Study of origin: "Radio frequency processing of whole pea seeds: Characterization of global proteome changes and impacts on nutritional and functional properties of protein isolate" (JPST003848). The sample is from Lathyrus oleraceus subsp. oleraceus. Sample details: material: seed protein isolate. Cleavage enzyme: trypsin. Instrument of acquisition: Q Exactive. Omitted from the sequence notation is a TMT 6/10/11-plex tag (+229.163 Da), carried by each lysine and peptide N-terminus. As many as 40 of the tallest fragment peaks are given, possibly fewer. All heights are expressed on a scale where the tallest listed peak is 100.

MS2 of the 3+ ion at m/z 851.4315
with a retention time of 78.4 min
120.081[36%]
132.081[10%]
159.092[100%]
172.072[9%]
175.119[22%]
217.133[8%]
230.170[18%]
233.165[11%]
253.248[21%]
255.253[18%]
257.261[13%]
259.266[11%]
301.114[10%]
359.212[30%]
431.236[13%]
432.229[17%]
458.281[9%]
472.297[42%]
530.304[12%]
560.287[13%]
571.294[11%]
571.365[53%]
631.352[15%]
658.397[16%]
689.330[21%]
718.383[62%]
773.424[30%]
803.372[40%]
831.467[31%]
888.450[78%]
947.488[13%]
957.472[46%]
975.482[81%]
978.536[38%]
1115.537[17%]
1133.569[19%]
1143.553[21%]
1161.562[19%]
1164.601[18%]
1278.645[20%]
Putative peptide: ELVSDDSWLNGEFISTVQQR
Est. probability: 0.99
Modifications: only the fixed ones
Molecular formula: C109[13C]4H175N28[15N]O38
Error: -1.2 ppm
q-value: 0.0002
Species: Pisum sativum
Labelled peaks: 120.081 F immonium, 159.092 W immonium, 172.072 int(NG), 175.119 y1, 230.170 tag ion, 301.114 int(NGE), 359.212 b1, 431.236 y3, 472.297 b2, 530.304 y4, 571.365 b3, 631.352 y5, 658.397 b4, 718.383 y6, 773.424 b5, 831.467 y7, 888.450 b6, 947.488 a7, 957.472 b7-18, 975.482 b7, 978.536 y8, 1133.569 a8, 1143.553 b8-18, 1161.562 b8, 1164.601 y10, 1278.645 y11